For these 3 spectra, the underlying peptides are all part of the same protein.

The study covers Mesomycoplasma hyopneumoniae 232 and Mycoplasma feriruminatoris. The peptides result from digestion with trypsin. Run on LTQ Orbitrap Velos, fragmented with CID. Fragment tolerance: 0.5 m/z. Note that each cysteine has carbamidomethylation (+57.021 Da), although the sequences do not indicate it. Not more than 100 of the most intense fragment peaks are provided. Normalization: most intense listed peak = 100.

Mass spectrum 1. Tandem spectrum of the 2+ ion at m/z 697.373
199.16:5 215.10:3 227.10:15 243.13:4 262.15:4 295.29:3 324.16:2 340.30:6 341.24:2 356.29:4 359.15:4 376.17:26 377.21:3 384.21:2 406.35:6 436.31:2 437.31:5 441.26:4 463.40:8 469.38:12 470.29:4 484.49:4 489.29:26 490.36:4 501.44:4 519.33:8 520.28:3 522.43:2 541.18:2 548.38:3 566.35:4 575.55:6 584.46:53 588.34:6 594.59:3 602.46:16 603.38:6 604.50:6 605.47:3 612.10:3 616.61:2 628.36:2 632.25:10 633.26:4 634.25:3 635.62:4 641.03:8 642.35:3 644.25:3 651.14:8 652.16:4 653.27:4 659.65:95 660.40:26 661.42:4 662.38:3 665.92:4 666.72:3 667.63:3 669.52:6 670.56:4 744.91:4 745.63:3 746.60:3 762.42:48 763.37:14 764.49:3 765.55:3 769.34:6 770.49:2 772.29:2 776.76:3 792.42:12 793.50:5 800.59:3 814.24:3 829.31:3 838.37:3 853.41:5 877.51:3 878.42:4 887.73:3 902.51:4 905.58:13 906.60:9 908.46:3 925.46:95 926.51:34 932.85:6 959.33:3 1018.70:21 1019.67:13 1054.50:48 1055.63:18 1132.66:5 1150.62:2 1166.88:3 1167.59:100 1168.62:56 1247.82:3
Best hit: IILEYCIINDK (0.99)
Peaks accounted for: 262.15 [y2+] | 376.17 [y3+] | 489.29 [y4+] | 602.46 [y5+] | 762.42 [y6+] | 925.46 [y7+] | 1054.50 [y8+] | 1167.59 [y9+] | 584.46 [y9++] | 227.10 [b2+] | 340.30 [b3+] | 469.38 [b4+] | 792.42 [b6+] | 905.58 [b7+] | 1018.70 [b8+] | 1132.66 [b9+] | 359.15 [y3-NH3+] | 908.46 [y7-NH3+] | 199.16 [a2+] | 441.26 [a4+] | 877.51 [a7+] | 377.21 [y3+ M+1] | 470.29 [b4+ M+1] | 490.36 [y4+ M+1] | 603.38 [y5+ M+1] | 763.37 [y6+ M+1] | 793.50 [b6+ M+1] | 906.60 [b7+ M+1] | 926.51 [y7+ M+1] | 1019.67 [b8+ M+1] | 1055.63 [y8+ M+1] | 1168.62 [y9+ M+1]

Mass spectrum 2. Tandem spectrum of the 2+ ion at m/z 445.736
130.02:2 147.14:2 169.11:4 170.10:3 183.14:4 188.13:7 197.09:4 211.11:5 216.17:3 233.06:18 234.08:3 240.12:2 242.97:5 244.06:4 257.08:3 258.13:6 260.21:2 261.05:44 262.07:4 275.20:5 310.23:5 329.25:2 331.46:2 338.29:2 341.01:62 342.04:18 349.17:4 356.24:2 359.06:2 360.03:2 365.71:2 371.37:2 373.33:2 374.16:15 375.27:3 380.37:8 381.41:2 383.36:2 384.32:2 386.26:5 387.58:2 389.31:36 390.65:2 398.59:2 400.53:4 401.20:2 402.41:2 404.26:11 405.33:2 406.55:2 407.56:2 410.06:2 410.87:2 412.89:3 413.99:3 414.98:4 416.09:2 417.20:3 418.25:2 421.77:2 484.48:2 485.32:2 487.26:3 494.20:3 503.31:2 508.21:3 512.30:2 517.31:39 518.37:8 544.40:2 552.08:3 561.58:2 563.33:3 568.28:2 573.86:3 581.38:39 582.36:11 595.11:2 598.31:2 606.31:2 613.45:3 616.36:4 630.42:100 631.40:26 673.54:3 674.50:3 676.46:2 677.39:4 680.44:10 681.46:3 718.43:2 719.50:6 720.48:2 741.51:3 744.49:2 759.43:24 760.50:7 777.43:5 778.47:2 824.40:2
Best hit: MEILEQK (0.99)
Peaks accounted for: 147.14 [y1+] | 275.20 [y2+] | 404.26 [y3+] | 517.31 [y4+] | 630.42 [y5+] | 759.43 [y6+] | 380.37 [y6++] | 261.05 [b2+] | 374.16 [b3+] | 487.26 [b4+] | 616.36 [b5+] | 258.13 [y2-NH3+] | 386.26 [y3-H2O+] | 741.51 [y6-H2O+] | 356.24 [b3-H2O+] | 598.31 [b5-H2O+] | 233.06 [a2+] | 375.27 [b3+ M+1] | 405.33 [y3+ M+1] | 518.37 [y4+ M+1] | 631.40 [y5+ M+1] | 760.50 [y6+ M+1]

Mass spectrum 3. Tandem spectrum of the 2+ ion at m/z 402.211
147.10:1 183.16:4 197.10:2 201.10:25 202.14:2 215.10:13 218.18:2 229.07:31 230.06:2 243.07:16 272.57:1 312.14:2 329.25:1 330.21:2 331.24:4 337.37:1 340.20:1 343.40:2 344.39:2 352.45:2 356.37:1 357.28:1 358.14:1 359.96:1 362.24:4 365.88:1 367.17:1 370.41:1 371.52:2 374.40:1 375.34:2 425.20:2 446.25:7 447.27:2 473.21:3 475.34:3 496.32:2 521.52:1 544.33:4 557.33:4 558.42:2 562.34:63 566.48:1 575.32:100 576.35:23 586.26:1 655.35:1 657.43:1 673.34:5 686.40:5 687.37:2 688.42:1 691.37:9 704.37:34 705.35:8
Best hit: VEEDLAK (0.99)
Peaks accounted for: 331.24 [y3+] | 446.25 [y4+] | 575.32 [y5+] | 704.37 [y6+] | 229.07 [b2+] | 473.21 [b4+] | 557.33 [y5-H2O+] | 686.40 [y6-H2O+] | 201.10 [a2+ or y2-NH3+] | 215.10 [y4-H2O++ or y4-NH3++] | 447.27 [y4+ M+1] | 558.42 [y5-H2O+ M+1] | 576.35 [y5+ M+1] | 705.35 [y6+ M+1]

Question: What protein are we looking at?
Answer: Valine--tRNA ligase (valS, Q5ZZL4, Mesomycoplasma hyopneumoniae).

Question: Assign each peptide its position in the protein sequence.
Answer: VEEDLAK (89-95), MEILEQK (670-676), IILEYCIINDK (712-722).

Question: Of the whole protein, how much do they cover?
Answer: 25 of its 822 residues (3%).